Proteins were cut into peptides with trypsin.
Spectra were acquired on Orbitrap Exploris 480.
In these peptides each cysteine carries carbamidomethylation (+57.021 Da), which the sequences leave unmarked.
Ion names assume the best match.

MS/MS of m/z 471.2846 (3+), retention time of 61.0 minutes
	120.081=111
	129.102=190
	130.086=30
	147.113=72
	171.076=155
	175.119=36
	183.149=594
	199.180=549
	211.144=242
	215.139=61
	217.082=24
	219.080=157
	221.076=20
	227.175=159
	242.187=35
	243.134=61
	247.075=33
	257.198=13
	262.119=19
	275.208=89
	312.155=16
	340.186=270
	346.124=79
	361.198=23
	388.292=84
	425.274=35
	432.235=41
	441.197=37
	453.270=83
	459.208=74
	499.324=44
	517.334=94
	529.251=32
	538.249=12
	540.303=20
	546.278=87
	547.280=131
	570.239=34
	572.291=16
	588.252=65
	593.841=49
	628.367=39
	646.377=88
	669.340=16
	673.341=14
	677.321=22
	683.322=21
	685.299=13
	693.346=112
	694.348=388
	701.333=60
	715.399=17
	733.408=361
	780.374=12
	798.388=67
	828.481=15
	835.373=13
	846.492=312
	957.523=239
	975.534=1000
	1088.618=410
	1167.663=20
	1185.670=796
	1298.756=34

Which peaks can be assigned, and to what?
129.102 [y(1)-H2O]; 130.086 [y(1)-NH3]; 147.113 [y(1)]; 183.149 [internal LP-CO]; 199.180 [a(2)]; 211.144 [internal LP]; 215.139 [internal IE-CO]; 217.082 [internal SE]; 227.175 [b(2)]; 242.187 [internal LK]; 243.134 [internal IE]; 257.198 [y(2)-H2O]; 275.208 [y(2)]; 340.186 [internal PIE]; 346.124 [internal SEE]; 388.292 [y(3)]; 453.270 [internal LPIE]; 459.208 [internal EISE]; 499.324 [y(4)-H2O]; 517.334 [y(4)]; 540.303 [internal PIEIS]; 628.367 [y(5)-H2O]; 646.377 [y(5)]; 669.340 [internal PIEISE]; 715.399 [y(6)-H2O]; 733.408 [y(6)]; 828.481 [y(7)-H2O]; 846.492 [y(7)]; 957.523 [y(8)-H2O]; 975.534 [y(8)]; 1088.618 [y(9)]; 1167.663 [y(10)-H2O]; 1185.670 [y(10)]; 1298.756 [y(11)]

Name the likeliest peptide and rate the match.
ILPIEISEELKK [0.99]

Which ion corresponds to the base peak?
At m/z 975.534: y(8), corresponding to the last 8 residues (EISEELKK), charge 1+.

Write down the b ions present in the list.
b2.

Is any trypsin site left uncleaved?
1, on the C-terminal side of K11.